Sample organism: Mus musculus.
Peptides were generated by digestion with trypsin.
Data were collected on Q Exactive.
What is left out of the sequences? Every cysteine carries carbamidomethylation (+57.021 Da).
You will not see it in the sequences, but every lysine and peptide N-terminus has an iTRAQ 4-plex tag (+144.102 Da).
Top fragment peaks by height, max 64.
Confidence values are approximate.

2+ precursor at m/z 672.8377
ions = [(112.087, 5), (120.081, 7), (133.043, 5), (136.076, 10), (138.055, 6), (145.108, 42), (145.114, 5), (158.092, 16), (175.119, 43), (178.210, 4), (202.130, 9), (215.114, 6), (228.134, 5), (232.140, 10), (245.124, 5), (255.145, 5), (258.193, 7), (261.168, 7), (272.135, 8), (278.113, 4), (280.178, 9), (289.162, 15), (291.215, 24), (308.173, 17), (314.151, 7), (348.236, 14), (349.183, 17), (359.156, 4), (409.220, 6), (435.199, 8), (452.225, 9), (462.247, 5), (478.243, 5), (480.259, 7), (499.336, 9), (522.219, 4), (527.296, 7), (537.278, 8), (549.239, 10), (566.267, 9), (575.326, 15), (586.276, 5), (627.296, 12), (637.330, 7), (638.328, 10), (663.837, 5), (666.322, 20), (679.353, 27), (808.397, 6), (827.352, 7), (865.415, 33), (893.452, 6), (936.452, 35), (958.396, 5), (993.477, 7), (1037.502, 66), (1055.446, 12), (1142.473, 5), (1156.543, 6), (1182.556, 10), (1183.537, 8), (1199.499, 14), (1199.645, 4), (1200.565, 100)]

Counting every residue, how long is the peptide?
11 residues long.

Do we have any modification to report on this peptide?
No reportable modification.

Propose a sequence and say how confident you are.
YTAGEINYGGR, very high

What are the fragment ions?
- y1, 175.119
- y2, 232.140
- y3, 289.162
- y4, 452.225
- y5, 566.267
- y6, 679.353
- y7, 808.397
- y8, 865.415
- y9, 936.452
- y10, 1037.502
- b1, 308.173
- b2, 409.220
- b3, 480.259
- b4, 537.278
- b5, 666.322
- b7, 893.452
- y1-NH3, 158.092
- y2-NH3, 215.114
- y3-NH3, 272.135
- y4-NH3, 435.199
- y5-NH3, 549.239
- b3-H2O, 462.247
- a1, 280.178
- a5, 638.328
- p-H2O^2+, 663.837
- internal IN, 228.134
- internal NY, 278.113
- internal TAGE, 359.156
- R-NH3 immonium, 112.087
- Y immonium, 136.076
- intact tag, 145.108

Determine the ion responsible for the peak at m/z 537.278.
The peak at m/z 537.278 is the ion b4, which here means the first 4 residues (YTAG), charge 1+.

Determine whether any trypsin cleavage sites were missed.
There are none.

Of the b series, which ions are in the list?
b1, b2, b3, b4, b5 and b7.

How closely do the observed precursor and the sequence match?
Calc. m/z 672.8369, error +1.3 ppm.